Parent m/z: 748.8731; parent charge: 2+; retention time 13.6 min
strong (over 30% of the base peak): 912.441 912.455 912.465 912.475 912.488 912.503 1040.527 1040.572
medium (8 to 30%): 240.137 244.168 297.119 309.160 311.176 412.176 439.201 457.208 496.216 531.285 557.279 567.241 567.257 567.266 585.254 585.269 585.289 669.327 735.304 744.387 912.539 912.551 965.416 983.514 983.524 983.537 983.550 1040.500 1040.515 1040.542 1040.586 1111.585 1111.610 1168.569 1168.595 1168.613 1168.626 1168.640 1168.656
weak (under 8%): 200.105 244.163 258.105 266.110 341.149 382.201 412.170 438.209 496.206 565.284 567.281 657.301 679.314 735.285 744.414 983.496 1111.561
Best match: AGAEGAGAPAAAASAEPK
Conf.: 0.99
Modified residues: none | Molecular formula: C62H101N19O24 | Calculated monoisotopic mass: 1495.7267 Da | Observed mass: 1495.732 Da | Stretches of unproven order: A1-A3, P9-A10, S14-E16, P17-K18
Marked peaks: 200.105 = b3; 240.137 = internal-APA; 244.168 = y2; 311.176 = internal-APAA; 439.201 = b6-H2O; 457.208 = b6; 496.216 = b7-H2O; 531.285 = y5; 557.279 = a8; 567.257 = b8-H2O; 585.269 = b8; 585.289 = y6-NH3; 744.387 = y8; 912.475 = y10; 983.514 = y11; 1040.542 = y12; 1111.585 = y13; 1168.595 = y14

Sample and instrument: Derived from Homo sapiens. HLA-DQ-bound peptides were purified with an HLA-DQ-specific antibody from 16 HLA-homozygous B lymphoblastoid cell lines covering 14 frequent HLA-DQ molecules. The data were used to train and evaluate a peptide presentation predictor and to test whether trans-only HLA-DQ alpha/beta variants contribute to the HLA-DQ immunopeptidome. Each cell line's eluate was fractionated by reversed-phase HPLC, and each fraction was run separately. HLA-DQ affinity purification with SPVL3 antibody from cell pellets, acid elution, offline C18 RP-HPLC fractionation at pH 2 (2-min fractions), with iRT peptides added; nanoLC C18 gradient, TripleTOF 5600, positive mode IDA with CID. Sample conditions: run type: fraction series; strain: IHW09043; material: HLA-homozygous B lymphoblastoid cells; medium: RPMI with 15% fetal bovine serum and sodium pyruvate; extract: HLA-DQ-bound peptides (SPVL3 antibody affinity eluate); fraction: RP-HPLC fraction 15. Enzyme: none (no digestion step). Tandem mass spectra were obtained on TripleTOF 5600.